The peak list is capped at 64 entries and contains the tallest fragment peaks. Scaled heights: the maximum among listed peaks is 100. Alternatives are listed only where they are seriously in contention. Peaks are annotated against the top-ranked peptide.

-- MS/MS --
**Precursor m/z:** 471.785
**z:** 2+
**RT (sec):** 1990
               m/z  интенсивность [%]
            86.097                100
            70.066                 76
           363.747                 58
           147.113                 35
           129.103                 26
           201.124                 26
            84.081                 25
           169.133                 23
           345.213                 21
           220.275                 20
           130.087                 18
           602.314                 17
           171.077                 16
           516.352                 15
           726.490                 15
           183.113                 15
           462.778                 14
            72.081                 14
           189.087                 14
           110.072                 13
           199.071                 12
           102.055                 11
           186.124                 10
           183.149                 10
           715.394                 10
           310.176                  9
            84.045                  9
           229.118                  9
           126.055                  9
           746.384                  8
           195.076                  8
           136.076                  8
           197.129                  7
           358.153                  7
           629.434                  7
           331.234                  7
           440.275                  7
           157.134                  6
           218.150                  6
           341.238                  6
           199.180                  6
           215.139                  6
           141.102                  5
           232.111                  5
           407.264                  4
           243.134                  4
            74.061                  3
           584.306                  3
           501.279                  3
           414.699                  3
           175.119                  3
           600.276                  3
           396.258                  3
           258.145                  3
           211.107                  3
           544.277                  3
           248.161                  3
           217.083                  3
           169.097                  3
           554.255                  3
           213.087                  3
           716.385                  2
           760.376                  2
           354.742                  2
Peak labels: y1 +K (147.113), y2 +A (218.150), y3 +L (331.234), y4 +K[Carbamidomethyl] (516.352), y5 +I (629.434), y6 +P (726.490), y6++ (363.747), y7++ +S (407.264), b2 +ES (217.083), y1-H2O (129.103), y1-NH3 (130.087), y2-NH3 (201.124), b2-H2O (199.071), a1 (102.055), a2 (189.087), prec-H2O++ (462.778), int. PIK[Carbamidomethyl] (396.258), imm. P (70.066), imm. E-H2O (84.045), imm. K-NH3 (84.081), imm. L/I (86.097)
Top hit: ESPIK[Carbamidomethyl]LAK
Probability: 0.90
Elemental formula: C42H75N11O13 | Calculated mass: 941.5546 Da | Protein: Protein disulfide-isomerase (Pdi, P54399) | Species: Drosophila melanogaster | Order not fixed by the main ion series: none

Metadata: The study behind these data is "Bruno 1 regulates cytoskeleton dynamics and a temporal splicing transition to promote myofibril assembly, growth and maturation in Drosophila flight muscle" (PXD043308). Organism: Drosophila melanogaster. Proteolysis: trypsin. Peptides were fragmented with HCD and the spectra were recorded on Q Exactive HF.